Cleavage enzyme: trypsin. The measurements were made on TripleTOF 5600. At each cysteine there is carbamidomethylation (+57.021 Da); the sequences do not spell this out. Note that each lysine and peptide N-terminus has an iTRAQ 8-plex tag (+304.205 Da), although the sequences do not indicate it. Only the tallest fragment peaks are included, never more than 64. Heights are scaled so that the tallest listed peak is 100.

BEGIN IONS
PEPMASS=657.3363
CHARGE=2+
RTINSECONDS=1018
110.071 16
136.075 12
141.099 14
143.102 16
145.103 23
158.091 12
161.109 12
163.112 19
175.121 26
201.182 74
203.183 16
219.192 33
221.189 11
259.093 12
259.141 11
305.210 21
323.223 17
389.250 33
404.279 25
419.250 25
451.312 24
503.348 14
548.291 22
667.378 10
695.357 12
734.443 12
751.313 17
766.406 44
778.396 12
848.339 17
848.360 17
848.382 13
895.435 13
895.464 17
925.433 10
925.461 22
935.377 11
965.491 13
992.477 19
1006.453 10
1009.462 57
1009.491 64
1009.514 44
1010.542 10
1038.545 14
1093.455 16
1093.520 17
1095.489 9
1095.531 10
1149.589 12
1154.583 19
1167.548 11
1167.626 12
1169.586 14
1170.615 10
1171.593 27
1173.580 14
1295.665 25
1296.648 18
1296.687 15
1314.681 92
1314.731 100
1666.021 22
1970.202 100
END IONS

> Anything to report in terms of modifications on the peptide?
No reportable modification.

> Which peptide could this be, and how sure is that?
NEFTELTR
Est. probability: 0.99

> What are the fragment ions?
175.121,y1+
389.250,y3+
766.406,y6+
895.464,y7+
419.250,b1+
548.291,b2+
695.357,b3+
925.461,b5+
1038.545,b6+
158.091,y1-NH3+
259.141,y2-NH3+
778.396,b4-H2O+
667.378,a3+
1010.542,a6+

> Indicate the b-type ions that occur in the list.
b1, b2, b3, b5 and b6.

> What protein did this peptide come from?
Dipeptidylpeptidase IV N-terminal domain-containing protein (Ahy_A08g038268, A0A445BT13), residues 345 to 352 (other genes whose proteins hold it: 1).

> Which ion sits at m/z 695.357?
m/z 695.357 corresponds to b3+, i.e. the first 3 residues (NEF), charge 1+.